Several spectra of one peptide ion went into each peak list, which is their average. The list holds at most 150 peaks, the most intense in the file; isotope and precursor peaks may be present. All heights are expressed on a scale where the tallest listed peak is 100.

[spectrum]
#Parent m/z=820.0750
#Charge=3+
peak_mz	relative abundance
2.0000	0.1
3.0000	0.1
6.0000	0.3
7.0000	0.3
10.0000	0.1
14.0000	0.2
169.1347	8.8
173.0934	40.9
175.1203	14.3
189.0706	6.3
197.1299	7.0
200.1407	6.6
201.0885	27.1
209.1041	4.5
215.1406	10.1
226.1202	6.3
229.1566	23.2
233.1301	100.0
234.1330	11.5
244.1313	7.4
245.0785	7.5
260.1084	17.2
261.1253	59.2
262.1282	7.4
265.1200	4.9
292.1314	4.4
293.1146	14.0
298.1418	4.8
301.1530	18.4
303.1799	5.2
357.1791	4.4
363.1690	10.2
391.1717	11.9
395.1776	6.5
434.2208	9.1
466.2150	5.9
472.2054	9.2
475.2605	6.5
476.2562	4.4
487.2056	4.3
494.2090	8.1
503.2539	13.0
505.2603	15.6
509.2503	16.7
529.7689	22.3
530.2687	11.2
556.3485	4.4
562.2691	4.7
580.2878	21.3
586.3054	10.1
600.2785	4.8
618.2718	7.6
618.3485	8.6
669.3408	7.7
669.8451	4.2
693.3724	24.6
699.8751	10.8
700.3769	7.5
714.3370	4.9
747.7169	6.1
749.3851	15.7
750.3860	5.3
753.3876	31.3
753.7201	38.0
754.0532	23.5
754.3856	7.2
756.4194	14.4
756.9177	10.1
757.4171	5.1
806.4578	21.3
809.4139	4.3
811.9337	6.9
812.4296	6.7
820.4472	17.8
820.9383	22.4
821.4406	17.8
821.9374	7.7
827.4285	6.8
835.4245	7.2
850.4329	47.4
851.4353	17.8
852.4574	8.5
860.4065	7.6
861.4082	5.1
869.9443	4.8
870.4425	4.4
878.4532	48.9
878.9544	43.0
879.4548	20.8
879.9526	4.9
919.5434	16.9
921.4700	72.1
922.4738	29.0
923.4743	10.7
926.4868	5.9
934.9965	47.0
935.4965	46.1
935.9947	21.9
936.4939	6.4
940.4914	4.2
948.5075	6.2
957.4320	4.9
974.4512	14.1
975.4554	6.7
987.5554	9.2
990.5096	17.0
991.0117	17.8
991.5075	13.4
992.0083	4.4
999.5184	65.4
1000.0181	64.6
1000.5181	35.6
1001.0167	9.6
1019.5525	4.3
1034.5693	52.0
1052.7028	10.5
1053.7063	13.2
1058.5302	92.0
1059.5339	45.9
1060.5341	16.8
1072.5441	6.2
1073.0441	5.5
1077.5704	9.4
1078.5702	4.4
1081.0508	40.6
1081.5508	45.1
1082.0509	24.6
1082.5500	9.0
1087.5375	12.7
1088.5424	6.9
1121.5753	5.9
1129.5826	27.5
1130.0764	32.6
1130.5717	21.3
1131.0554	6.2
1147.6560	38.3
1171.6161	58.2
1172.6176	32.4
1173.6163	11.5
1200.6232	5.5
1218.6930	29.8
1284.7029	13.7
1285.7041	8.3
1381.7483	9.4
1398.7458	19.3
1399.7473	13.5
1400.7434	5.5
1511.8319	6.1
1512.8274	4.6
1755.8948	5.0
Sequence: AEPYEIDELNILHATMLAMQR
Conf.: 99%
Molecular formula: C107H172N28O34S2
Theoretical neutral mass: 2457.2032 Da
Intensity explained: 73%
Residues the ladder does not order: A1-E2, D7-E8
Peaks accounted for: 175.1203 = y1; 303.1799 = y2; 434.2208 = y3; 505.2603 = y4; 618.3485 = y5; 749.3851 = y6; 850.4329 = y7; 921.4700 = y8; 1058.5302 = y9; 529.7689 = y9^2+; 1171.6161 = y10; 1284.7029 = y11; 1398.7458 = y12; 699.8751 = y12^2+; 1511.8319 = y13; 756.4194 = y13^2+; 1755.8948 = y15; 878.4532 = y15^2+; 934.9965 = y16^2+; 999.5184 = y17^2+; 1081.0508 = y18^2+; 1129.5826 = y19^2+; 753.3876 = y19^3+; 201.0885 = b2; 298.1418 = b3; 811.9337 = y14-18^2+; 869.9443 = y15-17^2+; 926.4868 = y16-17^2+; 990.5096 = y17-18^2+; 1072.5441 = y18-17^2+; 173.0934 = a2; 209.1041 = int. HA; 233.1301 = int. PY-28; 245.0785 = int. DE; 260.1084 = int. MQ; 261.1253 = int. PY; 265.1200 = int. YE-28; 293.1146 = int. YE; 357.1791 = int. ELN; 472.2054 = int. DELN; 487.2056 = int. EIDE; 503.2539 = int. PYEI; 234.1330 = int. PY-28 iso1; 262.1282 = int. PY iso1; 530.2687 = y9^2+ iso1; 700.3769 = y12^2+ iso1; 750.3860 = y6 iso1; 753.7201 = y19^3+ iso1; 754.0532 = y19^3+ iso2; 754.3856 = y19^3+ iso3; 756.9177 = y13^2+ iso1; 757.4171 = y13^2+ iso2; 812.4296 = y14-18^2+ iso1; 851.4353 = y7 iso1; 870.4425 = y15-17^2+ iso1; 878.9544 = y15^2+ iso1; 879.4548 = y15^2+ iso2; 879.9526 = y15^2+ iso3; 922.4738 = y8 iso1; 923.4743 = y8 iso2; 935.4965 = y16^2+ iso1; 935.9947 = y16^2+ iso2; 936.4939 = y16^2+ iso3; 991.0117 = y17-18^2+ iso1; 991.5075 = y17-18^2+ iso2; 992.0083 = y17-18^2+ iso3; 1000.0181 = y17^2+ iso1; 1000.5181 = y17^2+ iso2; 1001.0167 = y17^2+ iso3; 1059.5339 = y9 iso1; 1060.5341 = y9 iso2; 1073.0441 = y18-17^2+ iso1; 1081.5508 = y18^2+ iso1; 1082.0509 = y18^2+ iso2; 1082.5500 = y18^2+ iso3; 1130.0764 = y19^2+ iso1; 1130.5717 = y19^2+ iso2; 1131.0554 = y19^2+ iso3; 1172.6176 = y10 iso1; 1173.6163 = y10 iso2; 1285.7041 = y11 iso1; 1399.7473 = y12 iso1; 1400.7434 = y12 iso2; 1512.8274 = y13 iso1

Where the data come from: The specimen is from Escherichia coli. Fragment ions were generated by HCD.